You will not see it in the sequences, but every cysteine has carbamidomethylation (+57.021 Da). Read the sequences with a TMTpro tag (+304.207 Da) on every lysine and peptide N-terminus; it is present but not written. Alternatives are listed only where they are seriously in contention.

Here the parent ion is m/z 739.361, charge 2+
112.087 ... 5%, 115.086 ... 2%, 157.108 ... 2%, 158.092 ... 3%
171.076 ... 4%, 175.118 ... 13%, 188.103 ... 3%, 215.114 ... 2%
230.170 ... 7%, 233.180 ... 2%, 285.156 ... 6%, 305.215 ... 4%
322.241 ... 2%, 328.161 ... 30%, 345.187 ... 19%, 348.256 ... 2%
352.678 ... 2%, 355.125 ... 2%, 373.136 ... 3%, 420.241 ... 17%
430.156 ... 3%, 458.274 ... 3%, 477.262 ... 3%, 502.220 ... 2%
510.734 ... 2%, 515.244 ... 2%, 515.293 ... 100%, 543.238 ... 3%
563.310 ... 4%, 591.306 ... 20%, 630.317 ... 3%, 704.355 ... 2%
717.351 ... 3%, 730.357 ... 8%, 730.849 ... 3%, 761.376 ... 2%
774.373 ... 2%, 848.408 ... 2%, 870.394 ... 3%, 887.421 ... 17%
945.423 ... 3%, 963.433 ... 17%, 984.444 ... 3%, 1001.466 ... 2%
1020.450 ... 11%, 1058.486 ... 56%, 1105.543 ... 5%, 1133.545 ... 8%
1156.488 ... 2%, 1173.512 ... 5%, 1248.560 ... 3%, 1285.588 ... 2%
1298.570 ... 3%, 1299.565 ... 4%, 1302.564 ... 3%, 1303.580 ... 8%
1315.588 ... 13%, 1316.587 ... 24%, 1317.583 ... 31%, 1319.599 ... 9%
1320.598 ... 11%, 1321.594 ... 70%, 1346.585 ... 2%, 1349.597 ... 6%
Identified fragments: 175.118 y1, 345.187 y3, 458.274 y4, 515.293 y5, 630.317 y6, 717.351 y7, 774.373 y8, 887.421 y9, 1001.466 y10, 1058.486 y11, 420.241 b1, 477.262 b2, 591.306 b3, 704.355 b4, 761.376 b5, 848.408 b6, 963.433 b7, 1020.450 b8, 1133.545 b9, 157.108 y1-H2O, 158.092 y1-NH3, 215.114 y2-NH3, 328.161 y3-NH3, 870.394 y9-NH3, 984.444 y10-NH3, 945.423 b7-H2O, 1285.588 b11-H2O, 563.310 a3, 1105.543 a9, 730.357 p-H2O++, 730.849 p-NH3++, 171.076 int P[Oxidation]G, 373.136 int P[Oxidation]GSD, 430.156 int P[Oxidation]GSDG, 543.238 int P[Oxidation]GSDGL, 112.087 imm(R-NH3), 305.215 cleaved tag
Assignment: DGNP[Oxidation]GSDGLP[Oxidation]GR
Posterior probability: 75%
Other possibilities: none of these, 25%
Precursor neutral mass: 1476.707 Da

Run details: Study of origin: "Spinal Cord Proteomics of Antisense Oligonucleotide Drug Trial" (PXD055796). The sample under study is from Homo sapiens. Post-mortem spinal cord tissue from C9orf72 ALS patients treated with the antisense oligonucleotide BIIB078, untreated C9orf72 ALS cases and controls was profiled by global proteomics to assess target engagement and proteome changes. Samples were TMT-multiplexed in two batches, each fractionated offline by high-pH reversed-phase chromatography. Sample details: run type: fraction series; material: spinal cord tissue; extract: high-pH reversed-phase peptide fraction; fraction: 24. Proteins were subjected to digestion with trypsin. MS2 spectra: HCD, acquired on Orbitrap Astral.